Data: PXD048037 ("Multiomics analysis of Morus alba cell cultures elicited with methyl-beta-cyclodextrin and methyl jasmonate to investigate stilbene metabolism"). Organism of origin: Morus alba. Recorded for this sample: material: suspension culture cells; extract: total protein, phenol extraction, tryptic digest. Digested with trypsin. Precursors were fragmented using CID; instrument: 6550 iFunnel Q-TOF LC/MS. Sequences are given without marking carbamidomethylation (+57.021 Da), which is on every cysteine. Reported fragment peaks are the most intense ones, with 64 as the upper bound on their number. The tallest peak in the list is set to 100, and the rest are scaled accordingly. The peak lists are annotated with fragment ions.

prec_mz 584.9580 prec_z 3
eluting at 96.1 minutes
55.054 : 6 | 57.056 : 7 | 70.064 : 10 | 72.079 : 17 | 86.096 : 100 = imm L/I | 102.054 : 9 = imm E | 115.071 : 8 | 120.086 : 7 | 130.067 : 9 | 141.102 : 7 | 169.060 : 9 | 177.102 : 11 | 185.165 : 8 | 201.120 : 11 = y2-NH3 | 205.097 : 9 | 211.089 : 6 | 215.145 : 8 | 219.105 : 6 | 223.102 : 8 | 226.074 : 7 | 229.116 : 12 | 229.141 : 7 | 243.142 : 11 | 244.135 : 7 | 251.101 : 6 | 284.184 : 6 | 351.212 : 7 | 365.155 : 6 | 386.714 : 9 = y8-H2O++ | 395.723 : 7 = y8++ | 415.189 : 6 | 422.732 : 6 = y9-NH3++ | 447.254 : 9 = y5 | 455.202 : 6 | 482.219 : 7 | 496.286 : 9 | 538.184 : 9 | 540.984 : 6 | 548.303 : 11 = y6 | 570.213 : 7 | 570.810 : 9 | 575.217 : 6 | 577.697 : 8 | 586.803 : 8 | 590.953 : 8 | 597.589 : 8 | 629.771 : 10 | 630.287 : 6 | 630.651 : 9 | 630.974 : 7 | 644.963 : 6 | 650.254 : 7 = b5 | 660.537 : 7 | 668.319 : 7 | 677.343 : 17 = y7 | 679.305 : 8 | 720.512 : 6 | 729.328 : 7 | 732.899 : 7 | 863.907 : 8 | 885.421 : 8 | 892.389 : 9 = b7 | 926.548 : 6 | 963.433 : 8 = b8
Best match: YEDELIEAIETATGAK
Certainty: 0.70
Precursor neutral mass: 1751.852 Da